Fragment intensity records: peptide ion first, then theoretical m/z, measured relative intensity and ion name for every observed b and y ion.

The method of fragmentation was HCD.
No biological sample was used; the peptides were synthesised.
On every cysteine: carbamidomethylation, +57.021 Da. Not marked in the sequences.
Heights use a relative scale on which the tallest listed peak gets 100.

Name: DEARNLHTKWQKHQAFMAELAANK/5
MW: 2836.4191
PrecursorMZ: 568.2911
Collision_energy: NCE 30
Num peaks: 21
147.113 28 y1
202.119 3 y4(2+)
258.661 12 y5(2+)
261.156 38 y2
332.193 44 y3
403.230 100 y4
418.704 3 b7(2+)
516.314 53 y5
533.275 12 b9(2+)
591.636 6 y15(3+)
615.315 16 b15(3+)
645.357 28 y6
664.338 44 b16(3+)
690.344 9 b11(2+)
699.342 6 b6
708.018 38 b17(3+)
716.394 19 y7
731.697 69 b18(3+)
774.711 53 b19(3+)
812.406 6 b20(3+)
836.401 6 b7

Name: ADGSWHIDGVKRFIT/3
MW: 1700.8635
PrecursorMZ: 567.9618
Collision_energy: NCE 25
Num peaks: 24
120.066 5 y1
187.071 26 b2
233.150 2 y2
244.093 5 b3
331.125 5 b4
332.711 3 y5(2+)
410.756 34 y7(2+)
468.269 4 y8(2+)
524.811 10 y9(2+)
536.319 2 y4
593.341 31 y10(2+)
654.263 2 b6
664.414 5 y5
686.380 34 y11(2+)
729.896 15 y12(2+)
735.368 2 b13(2+)
758.407 100 y13(2+)
791.910 6 b14(2+)
815.920 43 y14(2+)
820.504 3 y7
882.374 11 b8
935.531 4 y8
939.396 2 b9
1048.615 2 y9

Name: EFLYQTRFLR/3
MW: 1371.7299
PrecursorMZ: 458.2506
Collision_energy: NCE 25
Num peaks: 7
175.119 1 y1
277.118 2 b2
346.714 9 y5(2+)
410.743 32 y6(2+)
492.275 100 y7(2+)
548.817 55 y8(2+)
622.351 4 y9(2+)

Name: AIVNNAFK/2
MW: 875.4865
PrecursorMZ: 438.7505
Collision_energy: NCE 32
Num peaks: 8
147.113 8 y1
185.128 36 b2
294.181 21 y2
365.218 12 y3
479.261 14 y4
593.304 38 y5
692.373 100 y6
805.457 3 y7

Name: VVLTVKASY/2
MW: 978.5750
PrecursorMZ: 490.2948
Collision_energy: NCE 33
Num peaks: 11
182.081 14 y1
199.144 100 b2
269.113 5 y2
312.228 5 b3
340.150 3 y3
413.276 3 b4
468.245 62 y4
567.314 40 y5
668.361 52 y6
781.445 77 y7
880.514 7 y8

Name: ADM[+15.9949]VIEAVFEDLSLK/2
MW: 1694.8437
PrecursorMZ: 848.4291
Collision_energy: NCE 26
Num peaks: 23
147.113 4 y1
260.197 5 y2
334.107 67 b3
347.229 13 y3
433.175 70 b4
460.313 6 y4
546.259 36 b5
575.340 10 y5
675.302 22 b6
704.383 16 y6
746.339 24 b7
755.397 8 y13(2+)
845.407 20 b8
851.451 59 y7
950.519 41 y8
992.476 4 b9
1021.556 55 y9
1121.518 2 b10
1150.599 100 y10
1236.545 2 b11
1263.683 65 y11
1349.629 2 b12
1362.751 16 y12

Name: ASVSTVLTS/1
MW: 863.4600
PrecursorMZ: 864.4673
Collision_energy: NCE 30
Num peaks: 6
207.098 39 y2
258.145 64 b3
345.177 57 b4
446.225 100 b5
545.293 89 b6
658.377 32 b7

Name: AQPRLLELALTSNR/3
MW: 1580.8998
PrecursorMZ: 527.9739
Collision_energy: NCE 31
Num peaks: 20
175.119 3 y1
200.103 19 b2
289.162 2 y2
295.666 3 y5(2+)
376.194 15 y3
404.737 4 b7(2+)
461.279 7 b8(2+)
477.242 49 y4
496.798 4 b9(2+)
566.341 1 b5
590.326 38 y5
661.363 23 y6
679.425 3 b6
691.909 100 y12(2+)
774.447 5 y7
808.468 26 b7
903.489 2 y8
921.552 11 b8
992.589 16 b9
1105.673 1 b10

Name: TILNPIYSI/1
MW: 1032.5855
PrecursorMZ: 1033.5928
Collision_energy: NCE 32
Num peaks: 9
215.139 100 b2
219.134 15 y2
328.223 39 b3
382.197 44 y3
442.266 52 b4
539.319 39 b5
592.334 92 y5
652.403 15 b6
706.377 6 y6

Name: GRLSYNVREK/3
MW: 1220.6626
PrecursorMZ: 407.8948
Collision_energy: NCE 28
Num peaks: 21
147.113 10 y1
207.627 3 b4(2+)
214.130 9 b2
276.155 3 y2
289.158 2 b5(2+)
323.188 7 y5(2+)
327.214 11 b3
346.180 2 b6(2+)
404.719 5 y6(2+)
414.246 100 b4
432.257 31 y3
448.235 5 y7(2+)
473.764 19 b8(2+)
504.777 6 y8(2+)
531.325 35 y4
538.286 23 b9(2+)
577.309 32 b5
645.368 30 y5
691.352 17 b6
790.421 1 b7
808.431 3 y6

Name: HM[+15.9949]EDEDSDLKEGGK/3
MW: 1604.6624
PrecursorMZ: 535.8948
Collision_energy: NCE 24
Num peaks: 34
147.113 5 y1
204.134 3 y2
259.650 4 y5(2+)
261.156 18 y3
265.089 1 b4(2+)
285.102 12 b2
316.192 86 y6(2+)
329.611 2 b5(2+)
373.706 9 y7(2+)
387.124 7 b6(2+)
390.198 16 y4
414.144 4 b3
417.222 100 y8(2+)
430.640 4 b7(2+)
474.735 21 y9(2+)
488.153 1 b8(2+)
518.293 28 y5
529.171 22 b4
539.257 22 y10(2+)
596.770 4 y11(2+)
631.377 15 y6
658.214 18 b5
661.291 24 y12(2+)
673.264 15 b11(2+)
701.775 2 b12(2+)
730.286 7 b13(2+)
734.809 61 y13(2+)
746.404 15 y7
773.241 52 b6
833.436 11 y8
860.273 5 b7
948.463 3 y9
975.300 42 b8
1088.384 12 b9

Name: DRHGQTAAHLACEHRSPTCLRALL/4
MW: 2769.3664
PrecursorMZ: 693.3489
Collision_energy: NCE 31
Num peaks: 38
132.102 4 y1
156.077 1 b4(3+)
272.135 4 b2
297.641 8 b5(2+)
348.165 9 b6(2+)
383.683 19 b7(2+)
409.194 3 b3
419.202 11 b8(2+)
466.216 3 b4
487.731 54 b9(2+)
544.273 21 b10(2+)
561.952 2 y14(3+)
579.792 8 b11(2+)
580.941 6 b15(3+)
593.840 4 y10(2+)
594.274 3 b5
599.647 3 y15(3+)
609.952 4 b16(3+)
645.333 35 y16(3+)
659.807 4 b12(2+)
662.369 39 y11(2+)
669.012 4 y17(3+)
692.691 17 y18(3+)
695.322 3 b6
724.328 9 b13(2+)
726.891 5 y12(2+)
766.359 10 b7
806.906 26 y13(2+)
833.753 6 y22(3+)
837.396 55 b8
842.424 100 y14(2+)
898.967 71 y15(2+)
943.539 5 y8
967.496 21 y16(2+)
974.455 5 b9
1003.015 10 y17(2+)
1030.571 5 y9
1038.533 4 y18(2+)

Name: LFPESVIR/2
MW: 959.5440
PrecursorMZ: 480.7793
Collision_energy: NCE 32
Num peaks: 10
175.119 6 y1
261.160 8 b2
288.203 2 y2
350.703 79 y6(2+)
387.271 3 y3
424.237 3 y7(2+)
474.303 40 y4
603.346 30 y5
700.399 100 y6
847.467 2 y7

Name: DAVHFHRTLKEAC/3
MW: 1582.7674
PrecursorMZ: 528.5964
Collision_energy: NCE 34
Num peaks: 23
179.048 100 y1
187.071 37 b2
250.086 19 y2
286.140 6 b3
379.128 2 y3
423.199 11 b4
432.217 2 b7(2+)
439.232 5 y7(2+)
482.741 3 b8(2+)
507.223 3 y4
507.761 15 y8(2+)
539.283 3 b9(2+)
570.267 3 b5
581.295 32 y9(2+)
603.331 5 b10(2+)
649.825 39 y10(2+)
667.852 5 b11(2+)
699.359 9 y11(2+)
703.370 9 b12(2+)
721.355 1 y6
877.456 2 y7
1014.515 4 y8
1161.583 1 y9